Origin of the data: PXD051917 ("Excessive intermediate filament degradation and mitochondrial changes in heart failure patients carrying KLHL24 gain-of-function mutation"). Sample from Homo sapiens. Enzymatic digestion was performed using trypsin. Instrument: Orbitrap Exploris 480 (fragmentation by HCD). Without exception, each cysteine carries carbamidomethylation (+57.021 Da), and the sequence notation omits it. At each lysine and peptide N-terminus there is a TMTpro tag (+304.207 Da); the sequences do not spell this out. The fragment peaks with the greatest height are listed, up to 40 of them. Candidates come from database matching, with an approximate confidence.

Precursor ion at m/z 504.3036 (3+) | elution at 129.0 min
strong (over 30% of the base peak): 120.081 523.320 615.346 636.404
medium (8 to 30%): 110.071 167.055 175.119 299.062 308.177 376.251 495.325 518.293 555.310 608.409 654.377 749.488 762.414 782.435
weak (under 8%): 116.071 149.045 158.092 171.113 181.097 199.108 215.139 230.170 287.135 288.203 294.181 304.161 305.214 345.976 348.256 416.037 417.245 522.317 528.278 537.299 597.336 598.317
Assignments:
175.119	y1
304.161	y2
417.245	y3
518.293	y4
615.346	y5
308.177	y5^2
762.414	y6
376.251	b1
523.320	b2
636.404	b3
749.488	b4
158.092	y1-17
287.135	y2-17
597.336	y5-18
598.317	y5-17
348.256	a1
495.325	a2
608.409	a3
171.113	int. PT-28
181.097	int. PT-18
199.108	int. PT
215.139	int. TI
120.081	immonium F
305.214	intact tag
Assignment: AFLLFPTIER
Confidence: high, 99%
Mods: only the fixed ones
Formula: C67[13C]7H116N14[15N]2O17
Calculated mass: 1509.8880 Da
Bond coverage: 9 of 9
Protein: Lipid droplet-associated hydrolase (LDAH, Q9H6V9)
Residues: 160-169
Species: Homo sapiens
Measured neutral mass: 1509.889 Da
Residues whose order the peaks leave open: none